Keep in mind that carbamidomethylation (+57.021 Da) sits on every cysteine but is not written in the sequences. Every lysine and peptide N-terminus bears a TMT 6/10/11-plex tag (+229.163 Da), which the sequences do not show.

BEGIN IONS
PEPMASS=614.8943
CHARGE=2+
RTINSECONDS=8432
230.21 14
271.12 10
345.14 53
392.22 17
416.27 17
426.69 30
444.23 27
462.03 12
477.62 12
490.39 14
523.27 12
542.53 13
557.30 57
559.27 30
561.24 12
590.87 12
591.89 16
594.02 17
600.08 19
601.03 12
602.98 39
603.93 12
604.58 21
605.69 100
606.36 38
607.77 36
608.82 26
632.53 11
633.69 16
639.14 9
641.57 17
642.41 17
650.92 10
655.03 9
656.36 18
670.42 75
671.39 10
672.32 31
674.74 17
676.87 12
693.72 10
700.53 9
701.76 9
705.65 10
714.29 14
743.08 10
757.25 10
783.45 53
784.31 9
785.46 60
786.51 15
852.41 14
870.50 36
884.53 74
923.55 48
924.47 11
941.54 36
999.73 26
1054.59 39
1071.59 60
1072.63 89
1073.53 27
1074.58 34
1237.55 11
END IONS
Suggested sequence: DVLILSALR [confident, 99%]
PTMs: only the fixed ones; Elemental formula: C53[13C]4H102N13[15N]O15; Calculated mass: 1227.7754 Da; Bond coverage: 8 of 8; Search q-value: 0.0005; Precursor neutral mass: 1227.774 Da; Stretches of unproven order: none
Peak identities: [(605.69, "prec-H2O^2+"), (670.42, "b4"), (884.53, "y8"), (785.46, "y7"), (557.30, "b3"), (345.14, "b1"), (783.45, "b5"), (923.55, "b7-H2O"), (1054.59, "b8"), (941.54, "b7"), (870.50, "b6"), (672.32, "y6"), (559.27, "y5"), (444.23, "b2"), (416.27, "a2"), (786.51, "y7 13C"), (852.41, "b6-H2O"), (924.47, "b7-H2O 13C"), (671.39, "b4 13C"), (271.12, "y2-NH3 or y5-H2O^2+"), (784.31, "b5 13C")]

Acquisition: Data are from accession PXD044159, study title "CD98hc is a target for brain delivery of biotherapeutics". The sample was sourced from Homo sapiens. Peptides were generated by digestion with trypsin. Instrument and fragmentation method: Orbitrap Fusion, CID. MS2 resolution: low (0.5 m/z tolerance).